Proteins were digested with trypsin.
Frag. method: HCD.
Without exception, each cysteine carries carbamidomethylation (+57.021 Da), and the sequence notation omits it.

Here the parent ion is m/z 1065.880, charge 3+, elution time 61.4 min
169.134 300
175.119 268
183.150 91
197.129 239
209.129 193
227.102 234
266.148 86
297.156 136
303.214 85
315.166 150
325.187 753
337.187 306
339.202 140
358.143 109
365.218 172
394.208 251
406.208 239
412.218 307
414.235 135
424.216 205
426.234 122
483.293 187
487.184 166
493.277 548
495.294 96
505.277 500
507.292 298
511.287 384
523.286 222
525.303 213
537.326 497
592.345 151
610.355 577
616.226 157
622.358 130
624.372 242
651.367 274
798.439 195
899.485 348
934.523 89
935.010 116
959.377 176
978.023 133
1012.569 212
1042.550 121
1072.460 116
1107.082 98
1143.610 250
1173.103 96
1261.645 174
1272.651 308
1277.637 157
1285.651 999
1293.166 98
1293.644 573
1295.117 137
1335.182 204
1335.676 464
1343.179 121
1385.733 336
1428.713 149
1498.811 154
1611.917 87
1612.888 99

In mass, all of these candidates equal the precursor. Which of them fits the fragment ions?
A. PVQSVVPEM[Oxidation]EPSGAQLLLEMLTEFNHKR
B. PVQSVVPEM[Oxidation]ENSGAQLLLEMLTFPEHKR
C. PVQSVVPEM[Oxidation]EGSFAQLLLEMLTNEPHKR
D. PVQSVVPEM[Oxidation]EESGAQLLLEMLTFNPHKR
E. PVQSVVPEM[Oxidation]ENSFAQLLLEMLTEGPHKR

PVQSVVPEM[Oxidation]EESGAQLLLEMLTFNPHKR, choice D. Matched b and y fragment ions: 11 for A, 11 for B, 12 for C, 23 for D and 12 for E.

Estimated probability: 99%
Fragment annotation:
169.134: a2
175.119: y1
197.129: b2
227.102: int PE
297.156: int VQS-H2O
303.214: y2
315.166: int VQS
325.187: b3
394.208: b4-H2O
412.218: b4
414.235: int VQSV
483.293: a5
493.277: b5-H2O
511.287: b5
537.326: y4
592.345: b6-H2O
610.355: b6
651.367: y5
798.439: y6
899.485: y7
934.523: y16 2+
978.023: y17 2+
1012.569: y8
1042.550: y18 2+
1107.082: y19 2+
1143.610: y9
1261.645: y22-CH4SO 2+
1272.651: y10
1293.644: y22 2+
1343.179: y23 2+
1385.733: y11
1498.811: y12
1611.917: y13